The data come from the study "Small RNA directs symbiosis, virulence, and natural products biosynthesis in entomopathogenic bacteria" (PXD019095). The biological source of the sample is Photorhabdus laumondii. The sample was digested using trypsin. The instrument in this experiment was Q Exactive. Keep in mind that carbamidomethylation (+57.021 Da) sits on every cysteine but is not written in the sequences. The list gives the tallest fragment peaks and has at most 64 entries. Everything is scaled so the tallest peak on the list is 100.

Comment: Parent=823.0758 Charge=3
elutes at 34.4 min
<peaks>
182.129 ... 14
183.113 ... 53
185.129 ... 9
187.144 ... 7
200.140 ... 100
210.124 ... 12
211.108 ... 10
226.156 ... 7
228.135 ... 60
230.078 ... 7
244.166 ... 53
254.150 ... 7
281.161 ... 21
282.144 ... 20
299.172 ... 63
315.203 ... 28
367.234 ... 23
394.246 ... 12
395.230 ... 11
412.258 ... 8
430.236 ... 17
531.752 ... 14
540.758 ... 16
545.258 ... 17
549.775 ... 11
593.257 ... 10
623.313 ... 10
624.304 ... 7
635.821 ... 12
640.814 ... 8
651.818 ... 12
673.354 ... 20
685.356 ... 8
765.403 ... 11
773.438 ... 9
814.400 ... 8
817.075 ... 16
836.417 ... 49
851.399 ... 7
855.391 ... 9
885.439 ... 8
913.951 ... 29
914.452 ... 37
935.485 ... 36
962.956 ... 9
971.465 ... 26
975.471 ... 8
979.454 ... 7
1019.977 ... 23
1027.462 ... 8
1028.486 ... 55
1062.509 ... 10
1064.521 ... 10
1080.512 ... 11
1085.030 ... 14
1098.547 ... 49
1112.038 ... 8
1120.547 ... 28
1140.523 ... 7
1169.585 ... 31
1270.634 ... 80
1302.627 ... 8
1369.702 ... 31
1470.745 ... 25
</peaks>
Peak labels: y2 +PK at 244.166, y3 +A at 315.203, y5 +DD at 545.258, y6 +K at 673.354, y7 +Y at 836.417, y8 +V at 935.485, y9^2 +Y at 549.775, y10 +A at 1169.585, y11 +T at 1270.634, y11^2 at 635.821, y12^2 +V at 685.356, y13 +T at 1470.745, y16^2 +GNQ at 885.439, y17^2 +G at 913.951, y18^2 +D at 971.465, y19^2 +N at 1028.486, y20^2 +I at 1085.030, y21^2 +A at 1120.547, b2 +QV at 228.135, b3 +A at 299.172, b4 +I at 412.258, y2-H2O at 226.156, y18-NH3^2 at 962.956, y19-NH3^2 at 1019.977, y21-NH3^2 at 1112.038, b2-H2O at 210.124, b2-NH3 at 211.108, b3-H2O at 281.161, b3-NH3 at 282.144, b4-H2O at 394.246, b4-NH3 at 395.230, b6-H2O at 623.313, b6-NH3 at 624.304, b9-H2O at 851.399, b10-H2O at 979.454, b11-H2O at 1080.512, a2 at 200.140, precursor-H2O^3 at 817.075, internal-AI at 185.129, internal-ND at 230.078, internal-QTVT at 430.236, y17^2 M+1 at 914.452
Rank 1: QVAINDGGNQTVTAYVYKDDAPK
Conf.: firm, 99%
Modifications: none
Precursor mass error: +1.2 ppm
Share of listed intensity explained: 75%
Bond coverage: 17 of 22
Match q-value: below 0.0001
Source protein: DUF1471 domain-containing protein (GPY51_06520, A0A6L9JK75)
Protein's organism: Photorhabdus laumondii
Neutral mass: 2466.206 Da